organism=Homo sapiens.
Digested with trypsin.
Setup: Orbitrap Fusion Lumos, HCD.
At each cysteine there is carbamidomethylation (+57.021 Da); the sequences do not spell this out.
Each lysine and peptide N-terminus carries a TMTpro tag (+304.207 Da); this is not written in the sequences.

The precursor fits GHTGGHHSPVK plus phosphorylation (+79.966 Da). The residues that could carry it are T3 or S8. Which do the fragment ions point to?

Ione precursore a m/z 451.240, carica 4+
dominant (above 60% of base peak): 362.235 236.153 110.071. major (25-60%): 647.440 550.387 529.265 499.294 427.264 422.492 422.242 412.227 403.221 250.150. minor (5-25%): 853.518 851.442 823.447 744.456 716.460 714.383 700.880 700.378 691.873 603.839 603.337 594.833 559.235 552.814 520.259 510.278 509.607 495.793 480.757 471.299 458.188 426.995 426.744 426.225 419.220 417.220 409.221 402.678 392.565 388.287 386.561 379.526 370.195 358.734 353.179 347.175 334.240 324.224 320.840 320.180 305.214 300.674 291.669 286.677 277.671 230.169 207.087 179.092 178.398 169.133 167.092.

The position is S8, as in GHTGGHHS(+79.97)PVK. b6²⁺ at 426.225, b5 at 714.383 and b6 at 851.442: consistent with S8, not with T3.

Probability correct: 99%
Annotation: 110.071 imm H | 250.150 b2²⁺ | 291.669 b3-H2O²⁺ | 300.674 b3²⁺ | 305.214 cleaved tag | 320.180 b4-H2O²⁺ | 324.224 y3²⁺ | 334.240 a1 | 358.734 y4-H3PO4²⁺ | 362.235 b1 | 417.220 b6-H2O²⁺ | 426.225 b6²⁺ | 426.744 precursor-H3PO4⁴⁺ | 426.995 precursor-H3PO4⁴⁺ iso1 | 427.264 y5-H3PO4²⁺ | 471.299 a2 | 495.793 y6-H3PO4²⁺ | 499.294 b2 | 529.265 b8-H3PO4²⁺ | 550.387 y2 | 552.814 y8-H3PO4²⁺ | 603.337 y9-H3PO4²⁺ | 603.839 y9-H3PO4²⁺ iso1 | 647.440 y3 | 714.383 b5 | 716.460 y4-H3PO4 | 823.447 a6 | 851.442 b6 | 853.518 y5-H3PO4